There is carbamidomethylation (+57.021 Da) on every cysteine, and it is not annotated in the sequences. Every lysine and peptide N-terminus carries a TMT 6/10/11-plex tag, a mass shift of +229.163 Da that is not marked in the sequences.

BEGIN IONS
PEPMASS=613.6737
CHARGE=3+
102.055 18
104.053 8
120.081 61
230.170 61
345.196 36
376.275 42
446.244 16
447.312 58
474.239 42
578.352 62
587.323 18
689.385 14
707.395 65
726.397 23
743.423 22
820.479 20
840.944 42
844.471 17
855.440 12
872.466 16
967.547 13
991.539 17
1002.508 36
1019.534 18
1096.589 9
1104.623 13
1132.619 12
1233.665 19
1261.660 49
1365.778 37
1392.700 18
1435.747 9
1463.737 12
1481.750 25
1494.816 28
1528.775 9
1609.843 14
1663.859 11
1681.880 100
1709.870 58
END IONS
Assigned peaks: 376.28 (y1), 447.31 (y2), 578.35 (y3), 707.40 (y4), 820.48 (y5), 967.55 (y6), 1096.59 (y7), 1365.78 (y9), 1494.82 (y10), 345.20 (b1), 474.24 (b2), 587.32 (b3), 743.42 (b4), 872.47 (b5), 1019.53 (b6), 1132.62 (b7), 1261.66 (b8), 1392.70 (b9), 1463.74 (b10), 689.39 (y4-H2O), 726.40 (b4-NH3), 855.44 (b5-NH3), 1002.51 (b6-NH3), 446.24 (a2), 844.47 (a5), 991.54 (a6), 1104.62 (a7), 1233.67 (a8), 1435.75 (a10), 102.06 (imm E), 104.05 (imm M), 120.08 (imm F), 230.17 (tag ion)
Suggested sequence: DELREFIEMAK
Confidence: near certain, 99%
Mods: only the fixed ones | Elemental formula: C76[13C]8H137N17[15N]2O24S | Monoisotopic mass: 1838.0014 Da | Error: -1.1 ppm | Intensity explained: 78% | Backbone bonds with an ion: 10 of 10 | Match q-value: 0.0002 | Order taken from the database: none

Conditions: This sample is of Staphylococcus aureus origin. Experimental condition: tmt mix: ticagrelor doses and temperatures (2D thermal proteome profiling). The proteins underwent trypsin digestion. Instrument: Q Exactive.